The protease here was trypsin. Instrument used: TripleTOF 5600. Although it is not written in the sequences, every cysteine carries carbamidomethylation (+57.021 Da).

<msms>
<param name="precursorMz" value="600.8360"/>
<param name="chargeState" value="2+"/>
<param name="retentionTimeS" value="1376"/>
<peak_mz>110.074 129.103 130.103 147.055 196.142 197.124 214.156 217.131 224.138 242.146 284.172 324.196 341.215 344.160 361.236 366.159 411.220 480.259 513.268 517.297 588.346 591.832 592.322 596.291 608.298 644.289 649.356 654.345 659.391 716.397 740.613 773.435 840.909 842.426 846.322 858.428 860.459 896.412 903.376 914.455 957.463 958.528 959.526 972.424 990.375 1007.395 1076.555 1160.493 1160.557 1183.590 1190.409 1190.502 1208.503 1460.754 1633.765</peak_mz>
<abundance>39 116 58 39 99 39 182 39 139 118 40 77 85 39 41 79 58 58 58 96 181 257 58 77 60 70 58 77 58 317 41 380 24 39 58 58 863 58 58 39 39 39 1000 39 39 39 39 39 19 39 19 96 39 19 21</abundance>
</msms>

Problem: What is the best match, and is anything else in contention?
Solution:
1) QLVSGGAAGVVSR (confidence 0.99)

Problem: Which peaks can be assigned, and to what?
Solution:
m/z 214.156: a2
m/z 224.138: b2-H2O
m/z 242.146: b2
m/z 324.196: b3-NH3
m/z 341.215: b3
m/z 411.220: b4-NH3
m/z 480.259: y11²⁺
m/z 588.346: y6
m/z 591.832: p-H2O²⁺
m/z 592.322: p-NH3²⁺
m/z 659.391: y7
m/z 716.397: y8
m/z 773.435: y9
m/z 860.459: y10
m/z 959.526: y11

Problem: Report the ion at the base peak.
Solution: The peak at m/z 959.526 is the ion y11, which here means the last 11 residues (VSGGAAGVVSR), charge 1+.

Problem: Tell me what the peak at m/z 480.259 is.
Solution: m/z 480.259 is identified as y11²⁺, representing the last 11 residues (VSGGAAGVVSR), charge 2+.

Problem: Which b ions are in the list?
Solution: b2 and b3.